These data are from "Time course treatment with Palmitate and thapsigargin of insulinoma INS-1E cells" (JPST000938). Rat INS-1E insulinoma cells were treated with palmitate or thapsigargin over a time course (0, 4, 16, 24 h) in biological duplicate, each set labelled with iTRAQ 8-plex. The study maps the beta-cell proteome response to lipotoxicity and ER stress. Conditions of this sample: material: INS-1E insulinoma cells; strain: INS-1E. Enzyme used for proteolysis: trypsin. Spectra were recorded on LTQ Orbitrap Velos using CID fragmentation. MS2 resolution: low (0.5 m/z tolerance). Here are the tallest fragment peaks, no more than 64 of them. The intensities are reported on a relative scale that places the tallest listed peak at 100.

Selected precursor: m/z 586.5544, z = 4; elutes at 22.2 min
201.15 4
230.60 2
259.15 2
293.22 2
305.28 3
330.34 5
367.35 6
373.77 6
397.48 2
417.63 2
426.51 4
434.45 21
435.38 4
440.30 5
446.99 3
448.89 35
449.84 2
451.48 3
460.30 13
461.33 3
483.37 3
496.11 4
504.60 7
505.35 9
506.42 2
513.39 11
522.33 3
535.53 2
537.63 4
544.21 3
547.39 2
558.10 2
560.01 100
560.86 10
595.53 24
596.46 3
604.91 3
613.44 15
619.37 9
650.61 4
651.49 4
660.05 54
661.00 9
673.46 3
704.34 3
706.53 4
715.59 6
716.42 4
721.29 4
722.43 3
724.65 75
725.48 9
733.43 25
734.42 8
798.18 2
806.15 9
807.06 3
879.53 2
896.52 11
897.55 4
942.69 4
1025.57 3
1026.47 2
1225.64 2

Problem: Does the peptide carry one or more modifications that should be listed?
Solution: Yes, this peptide carries an iTRAQ 8-plex tag on the N-terminus and an iTRAQ 8-plex tag on K11.

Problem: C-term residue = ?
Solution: Arginine (R).

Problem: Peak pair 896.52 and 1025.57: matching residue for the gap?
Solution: The difference is 129.05, which corresponds to glutamate (E), residue mass 129.04.

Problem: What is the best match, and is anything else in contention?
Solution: [+304.2054]-EANNYEEAPEK[+304.2054]PTSR
Chance of being right: 99%

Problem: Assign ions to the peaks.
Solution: 434.45 is y9-18^3 or b1, 448.89 is b5^2, 460.30 is y4, 461.33 is y4 M+1, 505.35 is b2, 506.42 is b2 M+1, 513.39 is b6^2, 560.01 is y7^2, 595.53 is y8^2, 613.44 is b8^2, 619.37 is b3, 660.05 is y9^2, 724.65 is y10^2, 733.43 is b4, 734.42 is b4 M+1, 806.15 is y11^2, 879.53 is b5-17, 896.52 is b5, 897.55 is b5 M+1, 942.69 is b11^2, 1025.57 is b6, 1026.47 is b6 M+1, 1225.64 is b8

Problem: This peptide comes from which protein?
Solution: Secretogranin-3 (Scg3, P47868, Rattus norvegicus), residues 207 to 221.

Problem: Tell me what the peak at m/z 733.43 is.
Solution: Peak m/z 733.43 -> b4: the first 4 residues (EANN), charge 1+.